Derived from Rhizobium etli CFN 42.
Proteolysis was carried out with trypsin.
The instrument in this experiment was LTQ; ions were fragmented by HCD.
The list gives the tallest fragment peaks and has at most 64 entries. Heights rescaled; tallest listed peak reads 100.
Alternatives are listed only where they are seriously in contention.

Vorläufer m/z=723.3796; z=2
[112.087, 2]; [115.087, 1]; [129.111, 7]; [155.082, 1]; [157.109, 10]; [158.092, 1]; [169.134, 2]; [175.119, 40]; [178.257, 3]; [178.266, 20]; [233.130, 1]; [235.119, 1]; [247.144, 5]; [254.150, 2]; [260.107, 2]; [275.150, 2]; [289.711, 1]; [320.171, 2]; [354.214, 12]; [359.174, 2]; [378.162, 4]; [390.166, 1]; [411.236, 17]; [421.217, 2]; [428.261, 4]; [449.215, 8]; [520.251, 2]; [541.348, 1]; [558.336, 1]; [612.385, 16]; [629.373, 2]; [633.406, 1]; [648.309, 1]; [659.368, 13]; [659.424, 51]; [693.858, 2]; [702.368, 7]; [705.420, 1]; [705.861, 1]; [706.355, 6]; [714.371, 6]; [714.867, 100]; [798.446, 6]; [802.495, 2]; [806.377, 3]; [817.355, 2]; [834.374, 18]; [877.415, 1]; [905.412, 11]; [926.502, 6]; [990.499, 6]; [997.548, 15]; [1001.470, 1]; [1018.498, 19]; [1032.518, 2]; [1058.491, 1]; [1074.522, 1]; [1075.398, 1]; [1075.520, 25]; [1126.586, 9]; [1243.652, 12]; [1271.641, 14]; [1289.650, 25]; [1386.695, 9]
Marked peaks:
- 175.119: y1 +R
- 428.261: y4 +GPV
- 541.348: y5 +L
- 612.385: y6 +A
- 798.446: y8 +GE
- 926.502: y9 +Q
- 997.548: y10 +A
- 1126.586: y11 +E
- 1289.650: y12 +Y
- 320.171: b2 +RY
- 449.215: b3 +E
- 520.251: b4 +A
- 648.309: b5 +Q
- 834.374: b7 +GE
- 905.412: b8 +A
- 1018.498: b9 +L
- 1075.520: b10 +G
- 1271.641: b12 +PV
- 157.109: y1-H2O
- 158.092: y1-NH3
- 354.214: y3-NH3
- 411.236: y4-NH3
- 817.355: b7-NH3
- 1001.470: b9-NH3
- 1058.491: b10-NH3
- 421.217: a3
- 806.377: a7
- 877.415: a8
- 990.499: a9
- 1243.652: a12
- 714.371: precursor-H2O 2+
- 714.867: precursor-NH3 2+
- 155.082: int. GP
- 254.150: int. GPV
- 112.087: imm(R-NH3)
Assignment: RYEAQGEALGPVR (near certain)
PTMs: none
Theoretical neutral mass: 1444.7423 Da
Mass error: +1.6 ppm
Matched intensity: 72%
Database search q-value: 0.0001
Protein: Transport permease protein (wzm, Q2KC69)
Residues: 16-28
Observed mass: 1444.745 Da
Stretches of unproven order: G6-E7, P11-V12